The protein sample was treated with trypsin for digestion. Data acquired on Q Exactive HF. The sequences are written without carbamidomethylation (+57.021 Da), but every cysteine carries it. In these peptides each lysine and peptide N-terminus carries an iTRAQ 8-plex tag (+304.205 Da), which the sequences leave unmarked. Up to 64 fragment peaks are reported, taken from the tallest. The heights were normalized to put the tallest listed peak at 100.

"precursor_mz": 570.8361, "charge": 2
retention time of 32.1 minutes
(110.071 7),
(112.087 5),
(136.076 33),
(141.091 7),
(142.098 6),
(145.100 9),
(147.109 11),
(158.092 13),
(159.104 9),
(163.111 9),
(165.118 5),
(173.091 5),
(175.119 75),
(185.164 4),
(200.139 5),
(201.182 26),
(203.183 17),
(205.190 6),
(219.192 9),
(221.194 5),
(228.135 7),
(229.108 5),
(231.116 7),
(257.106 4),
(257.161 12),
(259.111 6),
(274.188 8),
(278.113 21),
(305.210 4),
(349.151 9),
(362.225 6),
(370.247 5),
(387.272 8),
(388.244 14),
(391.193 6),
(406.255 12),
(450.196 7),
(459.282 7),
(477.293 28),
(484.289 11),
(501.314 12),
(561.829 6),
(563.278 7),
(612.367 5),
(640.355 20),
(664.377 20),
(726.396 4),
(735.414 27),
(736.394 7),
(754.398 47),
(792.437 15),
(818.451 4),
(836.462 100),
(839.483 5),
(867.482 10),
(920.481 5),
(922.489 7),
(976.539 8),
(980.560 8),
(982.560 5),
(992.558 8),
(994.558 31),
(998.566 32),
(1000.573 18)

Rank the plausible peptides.
TAYNLVR [99%]

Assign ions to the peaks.
112.087 = R-NH3 immonium | 136.076 = Y immonium | 158.092 = y1-NH3 | 175.119 = y1 | 200.139 = int NL-CO | 228.135 = int NL | 257.161 = y2-NH3 | 274.188 = y2 | 278.113 = int YN | 305.210 = whole tag | 349.151 = int AYN | 370.247 = y3-NH3 | 387.272 = y3 | 406.255 = b1 | 459.282 = b2-H2O | 477.293 = b2 | 484.289 = y4-NH3 | 501.314 = y4 | 561.829 = precursor-H2O^2 | 612.367 = a3 | 640.355 = b3 | 664.377 = y5 | 735.414 = y6 | 736.394 = b4-H2O | 754.398 = b4 | 867.482 = b5